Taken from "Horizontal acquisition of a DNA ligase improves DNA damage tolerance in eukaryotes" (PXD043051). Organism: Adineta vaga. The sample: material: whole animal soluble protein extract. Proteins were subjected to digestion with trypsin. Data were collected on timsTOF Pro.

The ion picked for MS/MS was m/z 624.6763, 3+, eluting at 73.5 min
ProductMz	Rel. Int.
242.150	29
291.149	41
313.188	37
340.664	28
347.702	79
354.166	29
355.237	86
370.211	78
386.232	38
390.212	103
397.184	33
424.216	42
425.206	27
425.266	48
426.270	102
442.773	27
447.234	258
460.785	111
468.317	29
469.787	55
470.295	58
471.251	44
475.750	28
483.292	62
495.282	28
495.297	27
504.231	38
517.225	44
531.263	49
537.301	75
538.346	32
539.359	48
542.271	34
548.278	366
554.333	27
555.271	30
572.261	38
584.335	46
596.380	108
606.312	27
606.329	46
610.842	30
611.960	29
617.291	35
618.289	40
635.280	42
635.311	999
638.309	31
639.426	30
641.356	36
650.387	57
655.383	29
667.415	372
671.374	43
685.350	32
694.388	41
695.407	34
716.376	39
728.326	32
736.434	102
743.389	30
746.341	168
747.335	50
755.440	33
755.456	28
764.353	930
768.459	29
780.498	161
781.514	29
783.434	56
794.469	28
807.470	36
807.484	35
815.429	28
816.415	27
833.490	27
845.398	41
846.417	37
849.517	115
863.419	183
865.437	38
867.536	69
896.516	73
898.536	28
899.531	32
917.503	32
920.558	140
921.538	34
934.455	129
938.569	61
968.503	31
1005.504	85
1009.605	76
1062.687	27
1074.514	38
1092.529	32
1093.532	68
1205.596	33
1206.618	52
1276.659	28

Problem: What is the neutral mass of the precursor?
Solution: (m/z − 1.00728) × 3 = 1871.007 Da.

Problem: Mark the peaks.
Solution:
- y(3), 390.212
- y(4), 447.234
- y(5), 548.278
- y(6), 635.311
- y(7), 764.353
- y(8), 863.419
- y(9), 934.455
- y(10), 1005.504
- y(11), 1092.529
- y(12), 1205.596
- y(13), 1276.659
- b(3), 355.237
- b(4), 468.317
- b(5), 596.380
- b(6), 667.415
- b(7), 780.498
- b(8), 867.536
- b(9), 938.569
- b(10), 1009.605
- y(6)-H2O, 617.291
- y(6)-NH3, 618.289
- y(7)-H2O, 746.341
- y(7)-NH3, 747.335
- y(8)-H2O, 845.398
- y(11)-H2O, 1074.514
- b(6)-NH3, 650.387
- b(8)-H2O, 849.517
- b(9)-H2O, 920.558
- b(9)-NH3, 921.538
- int LQ, 242.150
- int LQA, 313.188
- int QLQ, 370.211
- int LQAL, 426.270
- int LQLQ, 483.292

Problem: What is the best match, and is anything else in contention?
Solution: LLQLQALSAAVESTGQSR [0.99]

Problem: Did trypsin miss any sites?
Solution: None present.

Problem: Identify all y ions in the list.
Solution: y3, y4, y5, y6, y7, y8, y9, y10, y11, y12 and y13.